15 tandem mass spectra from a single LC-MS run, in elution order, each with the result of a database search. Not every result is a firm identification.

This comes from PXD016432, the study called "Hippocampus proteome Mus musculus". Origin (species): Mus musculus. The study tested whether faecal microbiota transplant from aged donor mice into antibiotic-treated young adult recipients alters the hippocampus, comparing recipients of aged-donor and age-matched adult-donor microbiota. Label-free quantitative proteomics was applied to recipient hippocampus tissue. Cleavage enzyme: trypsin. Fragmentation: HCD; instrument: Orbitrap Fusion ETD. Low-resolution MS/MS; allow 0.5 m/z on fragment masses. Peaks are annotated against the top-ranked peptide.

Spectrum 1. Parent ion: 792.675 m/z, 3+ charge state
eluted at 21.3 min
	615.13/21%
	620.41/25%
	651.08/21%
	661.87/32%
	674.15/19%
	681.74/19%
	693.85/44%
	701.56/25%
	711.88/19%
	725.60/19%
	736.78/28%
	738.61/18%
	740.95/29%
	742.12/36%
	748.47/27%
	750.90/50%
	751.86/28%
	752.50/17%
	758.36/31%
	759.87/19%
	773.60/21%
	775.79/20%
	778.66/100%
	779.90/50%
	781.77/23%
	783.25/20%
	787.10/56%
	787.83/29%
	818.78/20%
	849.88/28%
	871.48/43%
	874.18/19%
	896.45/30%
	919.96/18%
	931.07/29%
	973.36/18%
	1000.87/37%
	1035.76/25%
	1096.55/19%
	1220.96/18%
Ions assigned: nothing assigned
Putative IDs: not identified

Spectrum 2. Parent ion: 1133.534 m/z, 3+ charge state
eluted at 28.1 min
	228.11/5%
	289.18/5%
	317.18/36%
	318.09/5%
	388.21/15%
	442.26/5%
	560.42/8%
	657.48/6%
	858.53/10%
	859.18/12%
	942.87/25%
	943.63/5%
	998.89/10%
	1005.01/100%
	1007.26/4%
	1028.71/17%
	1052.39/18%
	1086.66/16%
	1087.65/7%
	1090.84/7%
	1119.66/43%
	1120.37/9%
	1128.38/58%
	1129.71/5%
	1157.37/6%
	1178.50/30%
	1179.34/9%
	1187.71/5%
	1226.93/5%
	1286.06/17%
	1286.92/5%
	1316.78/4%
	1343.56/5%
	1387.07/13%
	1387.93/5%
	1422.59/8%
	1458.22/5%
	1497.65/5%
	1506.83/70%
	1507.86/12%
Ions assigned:
- 560.42: y6
- 1086.66: y12
- 1187.71: y13 +T
- 1316.78: y14 +E
- 858.53: y18²⁺
- 1007.26: y21²⁺ +EPA
- 1129.71: y24²⁺ +SSA
- 1178.50: y25²⁺ +P
- 1286.06: y27²⁺ +SK
- 1343.56: y28²⁺ +D
- 1387.07: y29²⁺ +S
- 1422.59: y30²⁺ +A
- 317.18: b3 +(+43.01)-SDA
- 388.21: b4 +A
- 1157.37: b24²⁺
- 228.11: b2-H2O
- 942.87: y20²⁺ or y30-H2O³⁺
- 1087.65: y12 iso1
Putative IDs:
#1 (+43.01)-SDAAPAASDSKPSSAEPAPSSKETPAASEAPSSAAK | 35%
#2 none of these | 65%

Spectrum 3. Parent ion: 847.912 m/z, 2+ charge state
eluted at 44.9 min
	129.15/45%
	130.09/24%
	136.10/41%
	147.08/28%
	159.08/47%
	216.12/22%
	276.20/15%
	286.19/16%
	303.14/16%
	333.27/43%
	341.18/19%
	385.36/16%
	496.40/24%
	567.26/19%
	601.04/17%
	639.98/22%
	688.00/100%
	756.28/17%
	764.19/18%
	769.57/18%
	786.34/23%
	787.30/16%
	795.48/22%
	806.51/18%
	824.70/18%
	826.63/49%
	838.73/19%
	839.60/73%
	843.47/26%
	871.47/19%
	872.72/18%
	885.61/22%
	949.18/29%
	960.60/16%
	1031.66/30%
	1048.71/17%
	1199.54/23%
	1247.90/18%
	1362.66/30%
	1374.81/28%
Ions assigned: nothing assigned
Putative IDs: no reliable match

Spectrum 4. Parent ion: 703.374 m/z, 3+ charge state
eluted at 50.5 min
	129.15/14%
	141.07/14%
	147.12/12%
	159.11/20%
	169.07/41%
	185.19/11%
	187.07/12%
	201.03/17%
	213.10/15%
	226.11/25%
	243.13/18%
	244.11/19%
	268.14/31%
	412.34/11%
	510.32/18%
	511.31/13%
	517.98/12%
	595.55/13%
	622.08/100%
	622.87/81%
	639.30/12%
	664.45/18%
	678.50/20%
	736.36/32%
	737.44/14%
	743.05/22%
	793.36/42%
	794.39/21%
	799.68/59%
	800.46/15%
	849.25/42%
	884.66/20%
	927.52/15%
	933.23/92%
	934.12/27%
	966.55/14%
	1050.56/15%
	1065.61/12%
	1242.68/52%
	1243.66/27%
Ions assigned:
- 147.12: y1 +K
- 664.45: y6
- 1242.68: y11
- 622.08: y11²⁺
- 678.50: y12²⁺ +I
- 743.05: y13²⁺ +E
- 799.68: y14²⁺ +L
- 849.25: y15²⁺ +V
- 884.66: y16²⁺ +A
- 933.23: y17²⁺ +P
- 244.11: b2 +(+43.01)-SI
- 412.34: b4 +PA
- 1050.56: b10
- 129.15: y1-H2O
- 226.11: b2-H2O
- 1243.66: y11 iso1
Putative IDs:
#1 (+43.01)-SIPAVLEIPSKEHPYDAAK | 75%
#2 none of these | 25%

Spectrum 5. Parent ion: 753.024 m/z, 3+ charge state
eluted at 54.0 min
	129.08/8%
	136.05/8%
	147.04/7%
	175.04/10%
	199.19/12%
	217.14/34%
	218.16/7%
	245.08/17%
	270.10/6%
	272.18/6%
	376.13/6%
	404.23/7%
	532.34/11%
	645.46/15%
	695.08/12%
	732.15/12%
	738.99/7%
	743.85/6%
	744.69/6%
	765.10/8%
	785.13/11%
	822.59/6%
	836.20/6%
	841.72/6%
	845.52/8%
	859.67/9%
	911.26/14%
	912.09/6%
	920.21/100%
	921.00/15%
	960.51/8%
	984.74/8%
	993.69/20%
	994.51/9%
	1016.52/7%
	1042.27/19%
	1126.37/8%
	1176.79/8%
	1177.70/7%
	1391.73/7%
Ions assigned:
- 404.23: y4
- 532.34: y5 +Q
- 645.46: y6 +L
- 845.52: y8 +SL
- 960.51: y9 +D
- 1176.79: y11 +SE
- 1391.73: y14 +GAS
- 765.10: y15²⁺ +H
- 920.21: y18²⁺ +PVN
- 993.69: y19²⁺ +F
- 1042.27: y20²⁺ +P
- 695.08: y20³⁺
- 175.04: b1 +(+43.01)-M
- 272.18: b2 +P
- 129.08: y1-H2O
- 911.26: y18-H2O²⁺
- 1177.70: y11 iso1
Putative IDs:
#1 (+43.01)-MPFPVNHGASSEDSLLQDAAK | 85%
#2 none of these | 15%

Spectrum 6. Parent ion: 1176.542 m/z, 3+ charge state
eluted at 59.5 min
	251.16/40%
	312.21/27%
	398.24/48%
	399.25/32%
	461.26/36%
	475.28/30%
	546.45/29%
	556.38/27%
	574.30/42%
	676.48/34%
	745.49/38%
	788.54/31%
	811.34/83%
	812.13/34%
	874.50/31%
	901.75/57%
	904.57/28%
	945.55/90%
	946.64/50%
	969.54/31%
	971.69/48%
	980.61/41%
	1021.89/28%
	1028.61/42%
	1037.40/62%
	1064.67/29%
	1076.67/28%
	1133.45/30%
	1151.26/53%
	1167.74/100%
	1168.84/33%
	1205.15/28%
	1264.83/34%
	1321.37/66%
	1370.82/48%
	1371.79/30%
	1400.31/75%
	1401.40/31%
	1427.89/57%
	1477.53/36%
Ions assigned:
- 745.49: y8
- 1064.67: y11 +GFD
- 1151.26: y22²⁺
- 1264.83: y24²⁺ +NI
- 1321.37: y25²⁺ +L
- 1370.82: y26²⁺ +V
- 1477.53: y28²⁺ +VN(+0.98)
- 461.26: b4
- 574.30: b5 +L
- 788.54: b7 +VN(+0.98)
- 312.21: b3-H2O
- 556.38: b5-H2O
- 546.45: a5
Putative IDs:
#1 VTEMLVN(+0.98)VLNIC(+57.02)SDDELGSEEDGFDGATAAARK | 75%
#2 VTEMLVNVLN(+0.98)IC(+57.02)SDDELGSEEDGFDGATAAARK | 10%
#3 none of these | 15%

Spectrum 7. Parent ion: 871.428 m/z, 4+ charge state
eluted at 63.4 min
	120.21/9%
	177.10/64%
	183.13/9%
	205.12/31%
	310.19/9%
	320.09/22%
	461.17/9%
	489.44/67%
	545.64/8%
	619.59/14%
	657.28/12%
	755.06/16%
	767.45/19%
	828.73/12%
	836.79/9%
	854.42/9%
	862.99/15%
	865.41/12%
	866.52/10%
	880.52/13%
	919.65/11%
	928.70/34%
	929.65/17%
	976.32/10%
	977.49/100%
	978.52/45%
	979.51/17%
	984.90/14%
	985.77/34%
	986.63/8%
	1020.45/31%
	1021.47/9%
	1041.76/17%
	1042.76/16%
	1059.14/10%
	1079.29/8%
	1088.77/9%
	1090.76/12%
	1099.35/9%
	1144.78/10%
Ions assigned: nothing assigned
Putative IDs: no reliable match

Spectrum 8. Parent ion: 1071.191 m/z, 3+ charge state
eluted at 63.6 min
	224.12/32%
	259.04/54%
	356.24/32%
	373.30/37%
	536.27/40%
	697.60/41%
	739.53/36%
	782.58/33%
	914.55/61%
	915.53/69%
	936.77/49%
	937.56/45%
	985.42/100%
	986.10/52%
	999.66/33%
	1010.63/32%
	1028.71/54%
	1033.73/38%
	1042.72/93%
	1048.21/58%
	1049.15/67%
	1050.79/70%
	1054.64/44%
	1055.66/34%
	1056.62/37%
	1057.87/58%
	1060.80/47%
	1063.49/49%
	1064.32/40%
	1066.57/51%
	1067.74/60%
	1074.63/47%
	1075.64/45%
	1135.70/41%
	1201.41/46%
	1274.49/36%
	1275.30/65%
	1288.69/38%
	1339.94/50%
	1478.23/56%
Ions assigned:
- 914.55: y9
- 1074.63: y10 +C(+57.02)
- 1288.69: y12 +LT
- 936.77: y17²⁺
- 1274.49: y22²⁺
- 259.04: b2 +(+43.01)-SK
- 373.30: b3 +N
- 536.27: b4 +Y
- 739.53: b11²⁺
- 985.42: y18²⁺ or y25³⁺
Putative IDs:
#1 (+43.01)-SKNYEFMWNPHLGYILTC(+57.02)PSNLGTGLR | 20%
#2 SK(+43.01)NYEFMWNPHLGYILTC(+57.02)PSNLGTGLR | 15%
#3 none of these | 65%

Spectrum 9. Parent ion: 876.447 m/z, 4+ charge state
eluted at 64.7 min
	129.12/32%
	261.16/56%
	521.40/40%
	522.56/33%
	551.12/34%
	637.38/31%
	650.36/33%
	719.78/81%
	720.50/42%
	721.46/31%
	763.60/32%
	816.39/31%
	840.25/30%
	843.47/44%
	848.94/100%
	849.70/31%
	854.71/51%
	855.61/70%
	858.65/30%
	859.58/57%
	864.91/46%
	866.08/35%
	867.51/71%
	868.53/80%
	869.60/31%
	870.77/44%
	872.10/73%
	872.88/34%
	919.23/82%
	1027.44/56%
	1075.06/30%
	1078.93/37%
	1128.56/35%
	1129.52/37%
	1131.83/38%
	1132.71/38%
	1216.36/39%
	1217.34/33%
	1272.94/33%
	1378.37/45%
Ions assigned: nothing assigned
Putative IDs: not identified

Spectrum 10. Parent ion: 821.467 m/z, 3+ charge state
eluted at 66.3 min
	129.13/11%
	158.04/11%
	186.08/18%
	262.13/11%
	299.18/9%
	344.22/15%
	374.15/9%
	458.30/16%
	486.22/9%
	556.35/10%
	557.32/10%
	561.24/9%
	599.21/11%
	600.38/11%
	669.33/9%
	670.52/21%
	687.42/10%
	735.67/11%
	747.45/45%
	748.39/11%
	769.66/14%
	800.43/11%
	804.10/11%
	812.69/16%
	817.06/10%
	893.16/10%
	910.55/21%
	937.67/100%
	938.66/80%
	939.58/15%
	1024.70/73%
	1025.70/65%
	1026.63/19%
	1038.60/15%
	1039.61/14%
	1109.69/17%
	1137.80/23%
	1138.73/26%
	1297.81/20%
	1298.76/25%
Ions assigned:
- 262.13: y2 +SR
- 747.45: y6
- 910.55: y7 +Y
- 1038.60: y8 +Q
- 1109.69: y9 +A
- 556.35: b11²⁺
- 129.13: a2
- 748.39: y6 iso1
Putative IDs:
#1 VGKTLLTGLLDLQAQYPQFISR isolated at M+1 | 90%

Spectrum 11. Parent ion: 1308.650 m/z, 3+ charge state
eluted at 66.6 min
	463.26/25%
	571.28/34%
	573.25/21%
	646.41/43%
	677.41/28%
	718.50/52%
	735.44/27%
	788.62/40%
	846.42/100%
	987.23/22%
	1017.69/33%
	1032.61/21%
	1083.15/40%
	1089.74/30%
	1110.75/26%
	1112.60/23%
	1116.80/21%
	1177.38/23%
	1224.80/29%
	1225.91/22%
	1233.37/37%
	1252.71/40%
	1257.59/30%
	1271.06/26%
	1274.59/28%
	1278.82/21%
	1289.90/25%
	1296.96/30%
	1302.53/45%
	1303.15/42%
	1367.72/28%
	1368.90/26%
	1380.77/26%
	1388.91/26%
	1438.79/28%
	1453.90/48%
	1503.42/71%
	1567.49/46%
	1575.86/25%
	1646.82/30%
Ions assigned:
- 646.41: y5
- 1252.71: y11
- 1367.72: y12 +D
- 1438.79: y13 +A
- 1575.86: y14 +H
- 788.62: y14²⁺
- 1646.82: y15 +A
- 987.23: y18²⁺ +NLV
- 1289.90: y23²⁺
- 1453.90: y26²⁺ +EQA
- 1503.42: y27²⁺ +V
- 1567.49: y28²⁺ +K
- 1083.15: y29³⁺ +I
- 1233.37: y33³⁺
- 1271.06: y34³⁺ +L
- 677.41: b6
- 1017.69: b9 +IKV
- 1274.59: b11 +EQ
- 1089.74: b19²⁺
- 1278.82: b23²⁺
- 1302.53: parent-H2O³⁺
- 1368.90: y12 iso1
Putative IDs:
#1 ILGDYDIKVEQAEFSELNLVAHADGTYAVDMQVLR isolated at M+1 | 35%
#2 ILGDYDIKVEQAEFSELN(+0.98)LVAHADGTYAVDMQVLR | 30%
#3 ILGDYDIKVEQ(+0.98)AEFSELNLVAHADGTYAVDMQVLR | 10%
#4 none of these | 25%

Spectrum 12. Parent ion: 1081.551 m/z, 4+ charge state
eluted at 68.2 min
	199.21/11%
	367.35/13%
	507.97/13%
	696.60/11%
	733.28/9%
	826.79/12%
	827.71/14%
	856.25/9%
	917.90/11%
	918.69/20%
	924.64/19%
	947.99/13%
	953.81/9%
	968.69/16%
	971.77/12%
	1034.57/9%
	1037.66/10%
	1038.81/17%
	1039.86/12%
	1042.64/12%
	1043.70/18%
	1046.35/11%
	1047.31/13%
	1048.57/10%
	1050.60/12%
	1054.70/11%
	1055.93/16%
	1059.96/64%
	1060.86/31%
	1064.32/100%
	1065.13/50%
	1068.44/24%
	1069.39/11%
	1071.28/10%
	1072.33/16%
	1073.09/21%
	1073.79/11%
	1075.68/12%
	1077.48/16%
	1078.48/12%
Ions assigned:
- 1037.66: y9
- 1054.70: y20²⁺
- 367.35: b7²⁺
- 696.60: b13²⁺
- 953.81: b26³⁺
- 1038.81: b29³⁺ +AAI
- 1072.33: b30³⁺ +T
- 924.64: b25³⁺ or y8
Putative IDs:
#1 RAALPSHVVTMLDNFPTNLHPMSQLSAAITALNSESNFAR isolated at M+1 | 20%
#2 RAALPSHVVTMLDNFPTN(+0.98)LHPMSQLSAAITALNSESNFAR | 5%
#3 none of these | 75%

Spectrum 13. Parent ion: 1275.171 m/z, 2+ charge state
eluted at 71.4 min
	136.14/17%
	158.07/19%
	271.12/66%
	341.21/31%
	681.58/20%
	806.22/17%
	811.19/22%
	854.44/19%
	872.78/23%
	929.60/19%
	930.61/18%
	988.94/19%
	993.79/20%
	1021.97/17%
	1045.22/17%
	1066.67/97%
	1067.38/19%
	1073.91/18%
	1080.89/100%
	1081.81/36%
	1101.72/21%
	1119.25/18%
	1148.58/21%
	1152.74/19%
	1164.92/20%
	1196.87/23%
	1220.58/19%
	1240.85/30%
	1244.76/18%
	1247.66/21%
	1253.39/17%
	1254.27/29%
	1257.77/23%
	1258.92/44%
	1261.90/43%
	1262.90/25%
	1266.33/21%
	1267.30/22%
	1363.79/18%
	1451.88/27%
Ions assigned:
- 1073.91: y9
- 1220.58: y10 +F
- 1451.88: y12 +AC(+57.02)
- 1066.67: y18²⁺
- 1196.87: y20²⁺ +LF
- 158.07: b1 +(+43.01)-N
- 271.12: b2 +L
- 1363.79: y11-NH3
- 854.44: b7-NH3
- 1266.33: parent-H2O²⁺
Putative IDs:
#1 (+43.01)-NLFPENLVQAC(+57.02)FQQIQTVTKK | 25%
#2 none of these | 75%

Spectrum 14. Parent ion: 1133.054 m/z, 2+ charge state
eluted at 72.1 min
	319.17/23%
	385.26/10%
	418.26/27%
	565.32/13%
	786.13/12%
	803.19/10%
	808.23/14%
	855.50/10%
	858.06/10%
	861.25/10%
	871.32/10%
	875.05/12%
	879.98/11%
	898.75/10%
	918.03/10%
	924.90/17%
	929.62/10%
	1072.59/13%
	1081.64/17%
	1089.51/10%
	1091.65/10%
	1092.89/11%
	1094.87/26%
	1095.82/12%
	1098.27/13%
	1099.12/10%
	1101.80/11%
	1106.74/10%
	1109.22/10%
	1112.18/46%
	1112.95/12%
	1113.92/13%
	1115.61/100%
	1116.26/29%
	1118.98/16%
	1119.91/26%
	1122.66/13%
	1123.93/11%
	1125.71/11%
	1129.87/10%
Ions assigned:
- 855.50: y8
- 319.17: b3 +(+43.01)-FGA
- 418.26: b4 +V
- 565.32: b5 +F
- 1123.93: parent-H2O²⁺
Putative IDs:
#1 (+43.01)-FGAVFLWDTGSSVGEITGHNK | 25%
#2 none of these | 75%

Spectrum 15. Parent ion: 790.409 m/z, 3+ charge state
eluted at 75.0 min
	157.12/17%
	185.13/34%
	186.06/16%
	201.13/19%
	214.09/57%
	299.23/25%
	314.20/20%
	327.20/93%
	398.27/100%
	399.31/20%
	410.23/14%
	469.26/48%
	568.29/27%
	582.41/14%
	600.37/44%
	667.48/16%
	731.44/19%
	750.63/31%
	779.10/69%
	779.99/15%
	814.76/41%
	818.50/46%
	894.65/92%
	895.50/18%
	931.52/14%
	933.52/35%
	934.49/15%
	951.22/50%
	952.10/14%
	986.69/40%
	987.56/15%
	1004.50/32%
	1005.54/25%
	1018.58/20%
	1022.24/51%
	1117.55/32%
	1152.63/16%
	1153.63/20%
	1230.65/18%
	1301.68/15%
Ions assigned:
- 568.29: y5
- 667.48: y6 +V
- 933.52: y8 +HE
- 1004.50: y9 +A
- 1117.55: y10 +L
- 1230.65: y11 +L
- 1301.68: y12 +A
- 750.63: y14²⁺ +PT
- 779.10: y15²⁺ +G
- 814.76: y16²⁺ +A
- 894.65: y17²⁺ +C(+57.02)
- 951.22: y18²⁺ +I
- 986.69: y19²⁺ +A
- 1022.24: y20²⁺ +A
- 214.09: b2 +(+43.01)-GL
- 327.20: b3 +I
- 398.27: b4 +A
- 469.26: b5 +A
- 582.41: b6 +I
- 299.23: a3
- 399.31: b4 iso1
- 934.49: y8 iso1
- 1005.54: y9 iso1
Putative IDs:
#1 (+43.01)-GLIAAIC(+57.02)AGPTALLAHEVGFGC(+57.02)K | 85%
#2 none of these | 15%